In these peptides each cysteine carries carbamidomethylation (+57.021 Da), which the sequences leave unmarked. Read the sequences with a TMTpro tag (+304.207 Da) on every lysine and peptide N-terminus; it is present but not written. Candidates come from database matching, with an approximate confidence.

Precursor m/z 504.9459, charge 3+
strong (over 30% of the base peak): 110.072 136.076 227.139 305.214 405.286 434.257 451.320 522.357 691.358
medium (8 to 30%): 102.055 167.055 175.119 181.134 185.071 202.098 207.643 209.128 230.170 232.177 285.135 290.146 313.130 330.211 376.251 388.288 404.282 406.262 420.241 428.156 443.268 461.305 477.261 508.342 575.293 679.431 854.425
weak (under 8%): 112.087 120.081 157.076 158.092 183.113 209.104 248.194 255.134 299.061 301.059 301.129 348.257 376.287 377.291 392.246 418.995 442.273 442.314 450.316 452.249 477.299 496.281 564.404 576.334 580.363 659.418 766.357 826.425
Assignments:
- 110.072: Imm-H
- 136.076: Imm-Y
- 305.214: tag ion
- 330.211: y3^2
- 392.246: a1
- 420.241: b1
- 451.320: y1
- 477.261: b2
- 522.357: y2
- 576.334: b3
- 659.418: y3
- 691.358: b4
- 826.425: a5
- 854.425: b5
Top candidate: DGVDYHAK
Probability correct: 90%
Could also be: none close
Mods: only the fixed ones
Calculated mass: 1511.8229 Da
Mass error: -4.7 ppm
Bonds covered: 7 of 7
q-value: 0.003

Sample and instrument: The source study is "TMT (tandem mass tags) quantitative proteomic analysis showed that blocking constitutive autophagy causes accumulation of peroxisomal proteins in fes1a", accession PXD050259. Sample: Arabidopsis thaliana. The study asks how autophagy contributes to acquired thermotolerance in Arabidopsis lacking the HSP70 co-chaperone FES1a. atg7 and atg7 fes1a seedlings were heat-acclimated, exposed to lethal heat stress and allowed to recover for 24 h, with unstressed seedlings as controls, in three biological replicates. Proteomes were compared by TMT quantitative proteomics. Nine-day-old seedlings were lysed in SDT buffer, digested with trypsin by FASP, and 100 µg peptides per sample were TMT-labelled. The pooled peptides were fractionated and analysed by LC-MS/MS on a Q Exactive HF. Sample details: material: seedlings; medium: MS solid medium. Digested with trypsin. Fragmentation was carried out by HCD, with Q Exactive HF as the instrument.